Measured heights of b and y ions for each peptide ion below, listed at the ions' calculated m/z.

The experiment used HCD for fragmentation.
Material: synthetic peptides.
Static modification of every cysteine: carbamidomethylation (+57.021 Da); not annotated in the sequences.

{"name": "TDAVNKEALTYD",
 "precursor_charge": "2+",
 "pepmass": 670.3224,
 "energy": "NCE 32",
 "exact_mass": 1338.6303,
 "mz_values": [134.045, 217.082, 288.119, 297.108, 379.688, 387.187, 398.156, 471.748, 501.230, 511.240, 522.272, 629.325, 758.368, 829.405, 839.415, 942.489, 953.457, 1043.537, 1052.526, 1123.563],
 "intensity_values": [7, 85, 81, 100, 2, 16, 11, 3, 9, 4, 7, 8, 21, 40, 10, 30, 19, 24, 7, 5],
 "label": ["y1", "b2", "b3", "y2", "b7++", "b4", "y3", "b9++", "b5", "y4", "b10++", "b6", "b7", "b8", "y7", "b9", "y8", "b10", "y9", "y10"]}

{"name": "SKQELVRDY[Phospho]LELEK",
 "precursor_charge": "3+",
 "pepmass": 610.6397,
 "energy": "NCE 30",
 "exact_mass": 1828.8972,
 "mz_values": [147.113, 216.134, 276.155, 344.193, 389.239, 573.266, 622.800, 679.342, 721.340, 743.863, 777.882, 807.892, 842.403],
 "intensity_values": [70, 55, 13, 26, 14, 33, 24, 43, 42, 100, 26, 89, 9],
 "label": ["y1", "b2", "y2", "b3", "y3", "y8++", "y9++", "y10++", "b11++", "y11++", "b12++", "y12++", "b13++"]}

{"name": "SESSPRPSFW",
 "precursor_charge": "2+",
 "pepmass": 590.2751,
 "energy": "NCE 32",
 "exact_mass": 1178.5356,
 "mz_values": [205.097, 217.082, 304.114, 352.166, 391.146, 395.206, 536.250, 644.300, 692.352, 741.353, 789.404, 828.385, 876.436, 963.468, 975.453],
 "intensity_values": [27, 48, 7, 8, 1, 4, 7, 6, 5, 3, 64, 7, 26, 100, 17],
 "label": ["y1", "b2", "b3", "y2", "b4", "y6++", "y4", "b6", "y5", "b7", "y6", "b8", "y7", "y8", "b9"]}

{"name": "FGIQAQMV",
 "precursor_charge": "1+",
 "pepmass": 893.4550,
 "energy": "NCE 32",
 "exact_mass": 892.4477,
 "mz_values": [118.086, 205.097, 249.127, 318.181, 377.185, 446.240, 448.222, 517.277, 576.281, 645.336, 776.376],
 "intensity_values": [26, 44, 48, 77, 26, 98, 6, 100, 12, 39, 17],
 "label": ["y1", "b2", "y2", "b3", "y3", "b4", "y4", "b5", "y5", "b6", "b7"]}

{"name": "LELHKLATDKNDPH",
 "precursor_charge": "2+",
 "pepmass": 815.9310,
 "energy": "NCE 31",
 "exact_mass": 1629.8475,
 "mz_values": [156.077, 243.134, 253.130, 368.156, 482.199, 493.277, 569.796, 610.294, 621.372, 632.356, 638.326, 689.870, 694.868, 725.321, 734.456, 759.389, 805.493, 826.369, 897.406, 1010.490, 1021.568, 1138.585, 1149.663, 1263.706, 1275.644, 1378.733],
 "intensity_values": [58, 7, 100, 4, 4, 14, 2, 10, 18, 2, 13, 7, 14, 5, 16, 3, 8, 9, 16, 20, 8, 14, 3, 3, 1, 45],
 "label": ["y1", "b2", "y2", "y3", "y4", "b4", "y10++", "y5", "b5", "b11++", "y11++", "b12++", "y12++", "y6", "b6", "y13++", "b7", "y7", "y8", "y9", "b9", "y10", "b10", "b11", "y11", "b12"]}

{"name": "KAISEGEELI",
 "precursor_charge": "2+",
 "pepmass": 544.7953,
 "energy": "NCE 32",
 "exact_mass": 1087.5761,
 "mz_values": [132.102, 200.139, 245.186, 313.223, 400.255, 422.706, 529.298, 586.320, 715.362, 844.405, 957.489],
 "intensity_values": [50, 2, 18, 15, 3, 1, 11, 6, 28, 100, 30],
 "label": ["y1", "b2", "y2", "b3", "b4", "b8++", "b5", "b6", "b7", "b8", "b9"]}